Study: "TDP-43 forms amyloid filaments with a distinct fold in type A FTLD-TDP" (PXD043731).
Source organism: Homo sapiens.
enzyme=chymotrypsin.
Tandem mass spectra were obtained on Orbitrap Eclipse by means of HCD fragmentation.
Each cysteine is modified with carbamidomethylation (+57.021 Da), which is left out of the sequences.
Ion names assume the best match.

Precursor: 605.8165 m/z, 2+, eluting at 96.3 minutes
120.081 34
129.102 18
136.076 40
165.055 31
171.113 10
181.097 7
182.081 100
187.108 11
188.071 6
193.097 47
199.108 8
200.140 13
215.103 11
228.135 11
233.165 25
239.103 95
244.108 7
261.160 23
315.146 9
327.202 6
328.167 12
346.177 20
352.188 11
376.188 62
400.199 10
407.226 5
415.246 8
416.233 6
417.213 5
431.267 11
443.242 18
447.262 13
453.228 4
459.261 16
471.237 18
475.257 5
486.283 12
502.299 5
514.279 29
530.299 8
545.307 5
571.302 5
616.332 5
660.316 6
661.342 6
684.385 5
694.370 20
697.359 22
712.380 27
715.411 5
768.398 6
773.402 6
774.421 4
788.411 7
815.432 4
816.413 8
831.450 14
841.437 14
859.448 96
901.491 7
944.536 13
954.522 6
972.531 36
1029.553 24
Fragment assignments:
Imm-F	120.081
Imm-Y	136.076
internal LG	171.113
internal PT-H2O	181.097
y1	182.081
internal PT	199.108
b2	200.140
internal FL-CO	233.165
y2	239.103
internal GW	244.108
internal FL	261.160
internal GWA	315.146
internal PTF-H2O	328.167
internal PTF	346.177
y3	352.188
a4	415.246
internal APTF	417.213
b4	443.242
internal PTFL	459.261
a5	486.283
b5	514.279
a7	684.385
b7-H2O	694.370
y6	697.359
b7	712.380
y7	768.398
a8	831.450
b8-H2O	841.437
b8	859.448
a9	944.536
b9-H2O	954.522
b9	972.531
b10	1029.553
Proposed sequence: AKGWAPTFLGY
Assignment confidence: very strong
Alternative assignments: none close
Matched intensity: 69%
Bonds covered: 7 of 10
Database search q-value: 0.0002
Order taken from the database: A1-K2, G3-W4, P6-T7